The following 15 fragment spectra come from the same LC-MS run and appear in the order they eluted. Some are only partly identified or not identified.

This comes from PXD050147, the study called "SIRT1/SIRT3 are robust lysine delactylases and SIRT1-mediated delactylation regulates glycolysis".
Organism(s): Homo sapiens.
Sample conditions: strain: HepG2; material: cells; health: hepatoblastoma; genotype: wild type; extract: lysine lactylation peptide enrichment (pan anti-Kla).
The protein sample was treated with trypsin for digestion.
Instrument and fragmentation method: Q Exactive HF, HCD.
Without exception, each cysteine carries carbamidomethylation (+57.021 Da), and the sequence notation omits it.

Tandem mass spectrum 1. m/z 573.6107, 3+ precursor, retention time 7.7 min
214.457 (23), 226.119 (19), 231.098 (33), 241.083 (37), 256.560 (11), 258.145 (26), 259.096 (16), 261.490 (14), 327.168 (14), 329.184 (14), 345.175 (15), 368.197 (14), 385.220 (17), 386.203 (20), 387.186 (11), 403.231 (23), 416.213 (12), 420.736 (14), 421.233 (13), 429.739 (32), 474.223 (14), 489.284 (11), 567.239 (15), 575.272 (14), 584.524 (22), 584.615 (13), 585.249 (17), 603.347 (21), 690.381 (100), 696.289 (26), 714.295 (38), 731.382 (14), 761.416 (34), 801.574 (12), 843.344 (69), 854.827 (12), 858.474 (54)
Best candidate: EETDKEEPASK(lac)QQK, probability 40%
Neutral mass: 1717.810 Da
Fragment matches: 231.10 is a2, 241.08 is b2-H2O, 258.15 is y2-NH3, 259.10 is b2, 327.17 is TDK-H2O internal, 329.18 is K(lac)Q internal, 345.18 is TDK internal, 385.22 is y3-H2O, 386.20 is y3-NH3, 387.19 is KEE internal, 403.23 is y3, 416.21 is SK(lac)Q internal, 420.74 is y7-H2O^2, 429.74 is y7^2, 474.22 is ETDK internal, 585.25 is b5-H2O, 603.35 is y4, 690.38 is y5, 714.30 is b6-H2O, 761.42 is y6, 843.34 is b7-H2O, 858.47 is y7

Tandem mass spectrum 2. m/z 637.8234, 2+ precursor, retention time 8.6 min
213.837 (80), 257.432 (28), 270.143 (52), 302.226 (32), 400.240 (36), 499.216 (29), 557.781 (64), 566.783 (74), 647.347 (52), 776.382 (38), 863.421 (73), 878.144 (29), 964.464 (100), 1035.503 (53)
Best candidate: AAPATSEGQSK(lac)R, probability 85%
Mass error: +4.7 ppm | Matched intensity: 68% | Protein's organism: Homo sapiens | Neutral mass: 1273.632 Da
Fragment matches: 270.14 is PAT internal, 557.78 is y10-H2O^2, 566.78 is y10^2, 647.35 is y5, 776.38 is y6, 863.42 is y7, 964.46 is y8, 1035.50 is y9

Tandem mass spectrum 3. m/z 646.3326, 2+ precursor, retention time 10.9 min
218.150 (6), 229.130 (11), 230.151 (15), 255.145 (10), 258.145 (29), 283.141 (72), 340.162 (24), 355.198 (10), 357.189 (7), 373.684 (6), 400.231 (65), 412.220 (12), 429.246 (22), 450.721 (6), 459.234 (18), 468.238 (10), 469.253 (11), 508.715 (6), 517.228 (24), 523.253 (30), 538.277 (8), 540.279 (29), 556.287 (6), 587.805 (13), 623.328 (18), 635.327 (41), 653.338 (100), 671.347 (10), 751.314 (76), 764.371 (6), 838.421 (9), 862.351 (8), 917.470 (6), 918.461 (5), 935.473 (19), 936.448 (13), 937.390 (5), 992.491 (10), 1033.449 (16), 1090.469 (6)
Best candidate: K(lac)CSTPEEIKK, probability 35%
Neutral mass: 1290.651 Da
Fragment matches: nothing assigned

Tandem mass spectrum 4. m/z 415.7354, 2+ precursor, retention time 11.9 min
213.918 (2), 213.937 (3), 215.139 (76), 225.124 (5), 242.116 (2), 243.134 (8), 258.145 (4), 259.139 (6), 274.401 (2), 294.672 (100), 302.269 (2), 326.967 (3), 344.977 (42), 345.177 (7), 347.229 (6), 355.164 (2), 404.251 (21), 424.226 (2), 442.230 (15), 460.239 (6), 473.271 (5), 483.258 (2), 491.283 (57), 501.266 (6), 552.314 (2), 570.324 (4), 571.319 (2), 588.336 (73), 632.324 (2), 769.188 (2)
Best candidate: ELPSGK(lac)K, probability 70%
Neutral mass: 829.456 Da
Fragment matches: 215.14 is a2, 225.12 is b2-H2O, 242.12 is PSG internal, 243.13 is b2, 258.15 is GK(lac) internal, 294.67 is y5^2, 345.18 is SGK(lac) internal, 347.23 is y2, 404.25 is y3, 442.23 is PSGK(lac) internal, 473.27 is y4-H2O, 491.28 is y4, 570.32 is y5-H2O, 588.34 is y5

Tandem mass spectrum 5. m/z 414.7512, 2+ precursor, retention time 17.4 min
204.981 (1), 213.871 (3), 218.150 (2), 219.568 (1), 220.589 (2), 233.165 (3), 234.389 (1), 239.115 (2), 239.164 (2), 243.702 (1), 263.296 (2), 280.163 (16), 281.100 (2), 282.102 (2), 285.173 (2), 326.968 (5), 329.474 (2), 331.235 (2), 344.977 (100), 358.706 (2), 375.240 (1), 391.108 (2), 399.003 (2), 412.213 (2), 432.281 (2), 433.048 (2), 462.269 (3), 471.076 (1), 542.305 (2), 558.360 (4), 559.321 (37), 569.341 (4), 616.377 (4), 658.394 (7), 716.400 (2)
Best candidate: AVVPSK(lac)R, probability 90%
Mass error: +1.6 ppm | Matched intensity: 28% | Neutral mass: 827.488 Da
Fragment matches: 280.16 is y4^2, 375.24 is y2, 462.27 is y3, 559.32 is y4, 658.39 is y5

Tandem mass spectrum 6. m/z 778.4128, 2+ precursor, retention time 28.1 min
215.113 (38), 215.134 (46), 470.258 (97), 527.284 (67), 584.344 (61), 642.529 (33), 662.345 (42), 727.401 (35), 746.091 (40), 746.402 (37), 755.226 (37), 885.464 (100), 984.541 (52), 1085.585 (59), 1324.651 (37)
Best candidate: NVQQTVSAK(lac)GPPEK at M+1, probability 40%
Neutral mass: 1554.811 Da (M+1 peak)
Fragment matches: 470.26 is y4, 527.28 is y5, 662.35 is y12-H2O^2, 727.40 is y6, 885.46 is y8, 984.54 is y9, 1085.59 is y10

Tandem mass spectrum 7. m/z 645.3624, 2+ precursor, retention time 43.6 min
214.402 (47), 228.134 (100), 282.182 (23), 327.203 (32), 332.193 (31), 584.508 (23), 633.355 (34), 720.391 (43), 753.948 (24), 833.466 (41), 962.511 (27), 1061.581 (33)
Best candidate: INVELSTK(lac)GQK at M+1, probability 90%
Matched intensity: 74% | Protein's organism: Homo sapiens | Neutral mass: 1288.710 Da (M+1 peak)
Fragment matches: 228.13 is b2, 327.20 is b3, 332.19 is y3, 633.36 is y5, 720.39 is y6, 833.47 is y7, 962.51 is y8, 1061.58 is y9

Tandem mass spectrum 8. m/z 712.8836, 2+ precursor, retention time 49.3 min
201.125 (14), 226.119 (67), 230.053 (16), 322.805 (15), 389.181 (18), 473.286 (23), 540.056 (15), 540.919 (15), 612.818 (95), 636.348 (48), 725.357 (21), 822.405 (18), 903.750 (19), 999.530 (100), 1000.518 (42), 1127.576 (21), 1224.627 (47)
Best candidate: TVPQYK(lac)YAAGVR, probability 40%
Neutral mass: 1423.753 Da
Fragment matches: 201.13 is b2, 226.12 is PQ internal, 389.18 is PQY internal, 473.29 is y5, 612.82 is y10^2, 636.35 is y6, 999.53 is y8, 1127.58 is y9, 1224.63 is y10

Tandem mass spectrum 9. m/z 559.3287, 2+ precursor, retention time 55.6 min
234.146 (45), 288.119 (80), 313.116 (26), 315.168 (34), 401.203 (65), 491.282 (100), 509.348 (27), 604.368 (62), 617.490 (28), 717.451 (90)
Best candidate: SAELLLGK(lac)SK, probability 85%
Mass error: +3.4 ppm | Matched intensity: 79% | Protein's organism: Homo sapiens | Neutral mass: 1116.643 Da
Fragment matches: 234.15 is y2, 288.12 is b3, 401.20 is b4, 491.28 is y4, 604.37 is y5, 717.45 is y6

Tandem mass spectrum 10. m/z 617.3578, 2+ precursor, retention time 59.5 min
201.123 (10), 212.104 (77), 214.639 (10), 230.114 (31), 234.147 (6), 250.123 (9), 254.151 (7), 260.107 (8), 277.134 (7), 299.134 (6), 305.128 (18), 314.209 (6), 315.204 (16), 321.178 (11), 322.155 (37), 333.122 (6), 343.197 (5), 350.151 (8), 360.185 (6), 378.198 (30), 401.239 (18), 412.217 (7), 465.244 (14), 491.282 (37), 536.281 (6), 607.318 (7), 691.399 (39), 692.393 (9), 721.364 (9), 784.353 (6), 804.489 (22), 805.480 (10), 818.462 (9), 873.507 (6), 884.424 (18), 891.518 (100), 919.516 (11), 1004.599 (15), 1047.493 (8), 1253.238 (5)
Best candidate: ASAISIK(lac)LGSSK, probability 90%
Mass error: +2.8 ppm | Matched intensity: 66% | Protein's organism: Homo sapiens | Neutral mass: 1232.701 Da
Fragment matches: 201.12 is IS internal, 212.10 is b3-H2O, 230.11 is b3, 234.15 is y2, 314.21 is IK(lac) internal, 315.20 is a4, 321.18 is y3, 343.20 is b4, 360.19 is y4-H2O, 378.20 is y4, 401.24 is SIK(lac) internal, 412.22 is b5-H2O, 491.28 is y5, 691.40 is y6, 804.49 is y7, 873.51 is y8-H2O, 891.52 is y8, 1004.60 is y9

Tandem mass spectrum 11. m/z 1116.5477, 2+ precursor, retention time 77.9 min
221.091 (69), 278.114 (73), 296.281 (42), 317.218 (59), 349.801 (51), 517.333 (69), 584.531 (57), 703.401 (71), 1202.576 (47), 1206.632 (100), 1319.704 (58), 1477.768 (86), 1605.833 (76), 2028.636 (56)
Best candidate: GYGYGQGAGTLSTDK(lac)GESLGIK at M+1, probability 40%
Neutral mass: 2231.081 Da (M+1 peak)
Fragment matches: 221.09 is b2, 278.11 is b3, 317.22 is y3, 517.33 is y5, 703.40 is y7, 1206.63 is y11, 1319.70 is y12, 1477.77 is y14, 1605.83 is y16

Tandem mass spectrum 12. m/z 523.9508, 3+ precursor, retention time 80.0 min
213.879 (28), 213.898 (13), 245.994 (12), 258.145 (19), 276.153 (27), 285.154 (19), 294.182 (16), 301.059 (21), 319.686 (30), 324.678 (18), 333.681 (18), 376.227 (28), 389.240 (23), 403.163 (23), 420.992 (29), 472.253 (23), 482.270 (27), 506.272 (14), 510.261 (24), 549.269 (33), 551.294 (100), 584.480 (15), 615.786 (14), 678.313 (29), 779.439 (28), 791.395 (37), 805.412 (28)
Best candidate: DK(lac)RPPILECLEK, probability 90%
Mass error: +4.7 ppm | Matched intensity: 57% | Protein's organism: Homo sapiens | Neutral mass: 1568.831 Da
Fragment matches: 258.15 is y2-H2O, 276.15 is y2, 285.15 is b4^2, 324.68 is b5-H2O^2, 333.68 is b5^2, 389.24 is y3, 403.16 is LEC internal, 472.25 is b3, 549.27 is y4, 551.29 is b4-H2O, 678.31 is y5, 779.44 is b6, 791.40 is y6

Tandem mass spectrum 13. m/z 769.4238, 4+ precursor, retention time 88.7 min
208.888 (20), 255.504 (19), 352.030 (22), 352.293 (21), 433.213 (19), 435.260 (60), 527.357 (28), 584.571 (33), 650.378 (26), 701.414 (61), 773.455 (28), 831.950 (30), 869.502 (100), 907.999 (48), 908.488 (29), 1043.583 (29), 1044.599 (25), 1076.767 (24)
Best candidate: VAFDPEQK(lac)PLHGVLKTPTSSPASSPLVAK at M+1, probability 25%; else VAFDPEQKPLHGVLK(lac)TPTSSPASSPLVAK at M+1, probability 15%
Neutral mass: 3073.666 Da (M+1 peak)
Fragment matches for the leading candidate: 433.21 is b4, 435.26 is y9^2, 527.36 is y5, 701.41 is y7, 869.50 is y9, 908.00 is b16-H2O^2, 908.49 is b16-NH3^2, 1043.58 is y11

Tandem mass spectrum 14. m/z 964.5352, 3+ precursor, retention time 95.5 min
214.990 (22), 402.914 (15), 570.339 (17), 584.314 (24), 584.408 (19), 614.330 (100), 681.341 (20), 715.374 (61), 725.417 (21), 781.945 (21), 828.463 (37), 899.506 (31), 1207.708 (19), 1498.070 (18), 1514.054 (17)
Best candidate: VNSLRPK(lac)GLGLGANLTEAQALTPTGPSR at M+1, probability 40%
Neutral mass: 2890.584 Da (M+1 peak)
Fragment matches: 570.34 is b5, 614.33 is y6, 715.37 is y7, 725.42 is b14^2, 781.95 is b15^2, 828.46 is y8, 899.51 is y9, 1207.71 is b11

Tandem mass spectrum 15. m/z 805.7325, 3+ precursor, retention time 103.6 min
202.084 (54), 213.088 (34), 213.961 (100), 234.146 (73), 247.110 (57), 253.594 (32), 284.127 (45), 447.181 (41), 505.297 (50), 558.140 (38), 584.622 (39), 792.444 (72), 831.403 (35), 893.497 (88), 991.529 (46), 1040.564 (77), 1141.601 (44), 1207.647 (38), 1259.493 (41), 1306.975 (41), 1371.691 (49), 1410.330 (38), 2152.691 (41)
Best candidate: NSEGEATELITETFTSK(lac)SAISK, probability 40%
Neutral mass: 2414.176 Da
Fragment matches: 202.08 is b2, 234.15 is y2, 505.30 is y5, 792.44 is y7, 893.50 is y8, 1040.56 is y9, 1141.60 is y10, 1371.69 is y12